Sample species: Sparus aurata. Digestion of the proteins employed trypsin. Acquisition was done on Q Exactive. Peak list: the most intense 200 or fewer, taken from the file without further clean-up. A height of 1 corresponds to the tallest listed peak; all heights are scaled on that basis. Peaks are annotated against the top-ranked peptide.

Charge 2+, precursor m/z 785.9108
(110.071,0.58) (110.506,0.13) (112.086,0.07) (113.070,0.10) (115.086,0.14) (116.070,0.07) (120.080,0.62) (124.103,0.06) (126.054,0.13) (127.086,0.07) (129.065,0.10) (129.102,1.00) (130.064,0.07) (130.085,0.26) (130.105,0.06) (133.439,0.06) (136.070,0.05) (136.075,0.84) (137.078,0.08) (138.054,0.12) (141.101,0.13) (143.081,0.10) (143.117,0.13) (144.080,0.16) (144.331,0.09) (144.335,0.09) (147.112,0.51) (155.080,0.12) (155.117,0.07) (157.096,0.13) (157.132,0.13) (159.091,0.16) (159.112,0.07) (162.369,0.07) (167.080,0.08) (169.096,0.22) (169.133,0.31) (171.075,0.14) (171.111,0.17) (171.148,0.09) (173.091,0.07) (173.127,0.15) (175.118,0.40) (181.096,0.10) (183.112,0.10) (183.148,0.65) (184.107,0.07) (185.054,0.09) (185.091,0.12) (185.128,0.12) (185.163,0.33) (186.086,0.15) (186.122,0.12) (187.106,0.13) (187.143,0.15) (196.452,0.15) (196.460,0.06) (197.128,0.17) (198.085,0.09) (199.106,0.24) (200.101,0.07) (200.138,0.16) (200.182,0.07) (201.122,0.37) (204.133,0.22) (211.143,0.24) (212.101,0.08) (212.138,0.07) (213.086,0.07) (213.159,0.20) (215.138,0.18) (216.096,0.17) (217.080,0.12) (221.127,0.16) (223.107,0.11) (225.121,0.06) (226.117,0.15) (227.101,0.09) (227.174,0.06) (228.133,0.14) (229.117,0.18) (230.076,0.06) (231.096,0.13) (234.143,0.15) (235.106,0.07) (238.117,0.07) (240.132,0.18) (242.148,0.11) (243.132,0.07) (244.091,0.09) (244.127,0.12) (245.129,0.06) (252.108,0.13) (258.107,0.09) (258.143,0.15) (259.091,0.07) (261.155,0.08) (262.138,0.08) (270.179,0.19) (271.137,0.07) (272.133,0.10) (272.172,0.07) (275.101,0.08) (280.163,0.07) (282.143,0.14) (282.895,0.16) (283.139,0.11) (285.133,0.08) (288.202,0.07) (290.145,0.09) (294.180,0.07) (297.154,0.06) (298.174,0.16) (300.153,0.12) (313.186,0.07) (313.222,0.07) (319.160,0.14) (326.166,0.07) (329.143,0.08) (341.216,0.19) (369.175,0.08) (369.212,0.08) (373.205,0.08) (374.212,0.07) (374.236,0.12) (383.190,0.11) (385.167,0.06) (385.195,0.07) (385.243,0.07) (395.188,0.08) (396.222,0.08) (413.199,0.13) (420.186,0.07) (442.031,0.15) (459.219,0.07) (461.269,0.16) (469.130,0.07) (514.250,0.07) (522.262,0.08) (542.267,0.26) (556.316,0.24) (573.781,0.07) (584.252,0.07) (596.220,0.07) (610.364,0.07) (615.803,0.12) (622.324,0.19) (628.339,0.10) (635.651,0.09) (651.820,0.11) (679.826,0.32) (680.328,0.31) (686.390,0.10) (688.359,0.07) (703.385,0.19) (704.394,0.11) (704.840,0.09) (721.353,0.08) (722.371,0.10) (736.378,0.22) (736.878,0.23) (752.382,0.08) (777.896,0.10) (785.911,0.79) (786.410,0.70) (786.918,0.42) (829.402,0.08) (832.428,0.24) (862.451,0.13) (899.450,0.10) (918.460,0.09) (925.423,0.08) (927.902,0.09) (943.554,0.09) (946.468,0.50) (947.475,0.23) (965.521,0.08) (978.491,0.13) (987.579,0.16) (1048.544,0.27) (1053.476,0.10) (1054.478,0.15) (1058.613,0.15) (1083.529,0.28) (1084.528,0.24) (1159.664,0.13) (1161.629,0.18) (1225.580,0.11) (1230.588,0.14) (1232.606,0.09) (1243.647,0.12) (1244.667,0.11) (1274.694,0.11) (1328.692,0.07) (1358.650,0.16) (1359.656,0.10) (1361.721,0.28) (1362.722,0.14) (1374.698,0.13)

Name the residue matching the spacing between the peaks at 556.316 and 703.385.
A residue mass of 147.068, that of phenylalanine (F), matches the observed gap of 147.069.

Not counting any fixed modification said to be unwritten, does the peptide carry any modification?
No, none.

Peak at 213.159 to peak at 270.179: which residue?
Subtraction gives 57.020, which matches the residue mass of glycine (G) (57.021).

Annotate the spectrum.
imm(H) at 110.071, imm(R-17) at 112.086, imm(F) at 120.080, y1 at 175.118, a2 at 185.163, b2 at 213.159, internal VGA at 228.133, b3 at 270.179, y2-17 at 272.133, a4 at 313.222, b4 at 341.216, y9(2+) at 542.267, y5 at 556.316, y10(2+) at 615.803, y12(2+) at 679.826, y12(2+) isotope at 680.328, y6 at 703.385, y6 isotope at 704.394, y7 at 832.428, y8 at 946.468, y8 isotope at 947.475, y9 at 1083.529, y9 isotope at 1084.528, y10 at 1230.588, y12 at 1358.650, y12 isotope at 1359.656

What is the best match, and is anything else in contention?
LVGAFHNEFGPLNR (secure)

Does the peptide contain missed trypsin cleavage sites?
There are none.

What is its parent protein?
Nipsnap homolog 3A (C. elegans) (NIPSNAP3B, A0A671TW62), residues 183 to 196.

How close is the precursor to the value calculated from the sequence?
Error +1.2 ppm vs. calculated m/z 785.9099.

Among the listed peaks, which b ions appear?
b2, b3 and b4.